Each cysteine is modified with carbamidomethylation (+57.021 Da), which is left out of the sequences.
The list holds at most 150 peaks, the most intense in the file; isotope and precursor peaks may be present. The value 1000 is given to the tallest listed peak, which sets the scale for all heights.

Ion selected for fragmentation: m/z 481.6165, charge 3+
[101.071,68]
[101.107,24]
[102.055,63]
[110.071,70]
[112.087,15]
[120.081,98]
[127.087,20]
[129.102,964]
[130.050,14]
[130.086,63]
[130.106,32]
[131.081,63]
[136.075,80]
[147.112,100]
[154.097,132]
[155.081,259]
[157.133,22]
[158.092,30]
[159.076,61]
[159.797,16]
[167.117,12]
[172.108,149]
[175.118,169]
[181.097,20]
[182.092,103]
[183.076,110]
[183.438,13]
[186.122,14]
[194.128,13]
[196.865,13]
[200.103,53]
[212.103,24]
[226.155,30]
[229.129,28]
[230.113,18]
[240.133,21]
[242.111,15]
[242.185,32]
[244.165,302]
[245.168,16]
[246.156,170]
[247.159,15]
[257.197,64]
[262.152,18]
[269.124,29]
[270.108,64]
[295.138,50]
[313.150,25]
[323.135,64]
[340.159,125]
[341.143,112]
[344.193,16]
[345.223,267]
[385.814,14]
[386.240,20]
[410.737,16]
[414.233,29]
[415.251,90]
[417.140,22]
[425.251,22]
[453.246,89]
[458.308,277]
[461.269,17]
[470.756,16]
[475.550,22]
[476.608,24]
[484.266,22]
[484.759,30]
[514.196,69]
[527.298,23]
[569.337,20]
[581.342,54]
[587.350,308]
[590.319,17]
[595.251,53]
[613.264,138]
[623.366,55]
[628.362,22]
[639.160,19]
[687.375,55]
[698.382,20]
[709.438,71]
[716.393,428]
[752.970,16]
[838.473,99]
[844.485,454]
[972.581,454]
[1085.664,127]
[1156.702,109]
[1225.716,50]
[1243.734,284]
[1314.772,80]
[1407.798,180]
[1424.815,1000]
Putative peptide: QASAIKKEELVAR [very high]
Mods: none
Molecular formula: C62H111N19O20
Monoisotopic mass: 1441.8253 Da
Bond coverage: 12 of 12
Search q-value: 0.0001
Protein match: Secretogranin-1 (CHGB, P05060)
Order not shown by the fragments: none
What each peak is: 175.118 y1, 246.156 y2, 345.223 y3, 458.308 y4, 587.350 y5, 716.393 y6, 844.485 y7, 972.581 y8, 1085.664 y9, 1156.702 y10, 386.240 y10 3+, 1243.734 y11, 415.251 y11 3+, 1314.772 y12, 200.103 b2, 158.092 y1-NH3, 229.129 y2-NH3, 569.337 y5-H2O, 698.382 y6-H2O, 414.233 y7-NH3 2+, 1225.716 y11-H2O, 182.092 b2-H2O, 183.076 b2-NH3, 269.124 b3-H2O, 270.108 b3-NH3, 340.159 b4-H2O, 341.143 b4-NH3, 453.246 b5-H2O, 581.342 b6-H2O, 709.438 b7-H2O, 838.473 b8-H2O, 484.266 b9-H2O 2+, 484.759 b9-NH3 2+, 101.071 a1, 172.108 a2, 131.081 internal AS-CO, 159.076 internal AS, 212.103 internal ASA-H2O, 230.113 internal ASA, 242.185 internal IK, 257.197 internal KK, 101.107 Imm-K, 102.055 Imm-E, 112.087 Imm-R-NH3, 247.159 y2 isotope

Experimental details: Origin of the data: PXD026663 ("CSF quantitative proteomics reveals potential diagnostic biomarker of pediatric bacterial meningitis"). Taxon: Homo sapiens. Sample details: material: cerebrospinal fluid. Enzyme: trypsin. Spectra from Q Exactive. Fragments with a clear isotope pattern were recalculated as singly charged ions.